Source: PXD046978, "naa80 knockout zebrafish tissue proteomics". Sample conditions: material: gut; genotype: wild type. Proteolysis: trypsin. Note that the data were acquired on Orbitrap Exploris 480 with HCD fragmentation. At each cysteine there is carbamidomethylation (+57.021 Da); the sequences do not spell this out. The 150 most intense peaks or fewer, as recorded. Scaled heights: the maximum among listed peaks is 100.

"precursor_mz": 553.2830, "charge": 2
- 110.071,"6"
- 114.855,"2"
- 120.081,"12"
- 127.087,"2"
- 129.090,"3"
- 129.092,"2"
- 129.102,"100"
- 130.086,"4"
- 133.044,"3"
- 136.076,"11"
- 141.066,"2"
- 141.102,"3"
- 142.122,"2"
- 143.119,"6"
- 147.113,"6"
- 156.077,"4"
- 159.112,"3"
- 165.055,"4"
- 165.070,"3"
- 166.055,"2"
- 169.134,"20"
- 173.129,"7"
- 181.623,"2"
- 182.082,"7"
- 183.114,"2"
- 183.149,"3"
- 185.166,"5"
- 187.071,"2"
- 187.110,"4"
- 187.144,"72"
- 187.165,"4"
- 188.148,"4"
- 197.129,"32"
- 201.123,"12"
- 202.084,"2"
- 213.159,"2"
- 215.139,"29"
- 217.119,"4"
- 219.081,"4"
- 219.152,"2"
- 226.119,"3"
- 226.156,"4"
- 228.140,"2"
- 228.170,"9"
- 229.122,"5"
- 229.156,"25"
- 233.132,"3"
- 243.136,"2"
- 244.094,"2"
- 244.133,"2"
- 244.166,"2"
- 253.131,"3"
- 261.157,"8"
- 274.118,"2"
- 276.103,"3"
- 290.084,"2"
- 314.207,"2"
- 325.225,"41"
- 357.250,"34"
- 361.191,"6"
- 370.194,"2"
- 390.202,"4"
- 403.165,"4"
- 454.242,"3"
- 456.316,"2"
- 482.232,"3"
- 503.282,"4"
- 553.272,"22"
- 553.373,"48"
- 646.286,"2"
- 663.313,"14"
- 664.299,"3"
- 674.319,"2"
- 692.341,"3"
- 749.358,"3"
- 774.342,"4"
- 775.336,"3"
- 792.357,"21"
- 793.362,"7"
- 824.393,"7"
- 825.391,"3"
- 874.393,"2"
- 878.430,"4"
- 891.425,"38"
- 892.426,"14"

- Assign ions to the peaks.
    147.113 y1
  261.157 y2
  390.202 y3
  503.282 y4
  663.313 y5
  792.357 y6
  891.425 y7
  215.139 b2
  314.207 b3
  129.102 y1-18
  130.086 y1-17
  646.286 y5-17
  774.342 y6-18
  874.393 y7-17
  197.129 b2-18
  187.144 a2
  403.165 int. ECL
  133.044 Imm-C(cam)
  188.148 a2+i
  793.362 y6+i
  892.426 y7+i

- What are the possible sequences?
  #1 TLVECLENK - 0.99

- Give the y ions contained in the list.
  y1, y2, y3, y4, y5, y6 and y7.

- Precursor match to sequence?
  Computed m/z 553.2815, giving +2.7 ppm error.

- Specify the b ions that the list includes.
  b2 and b3.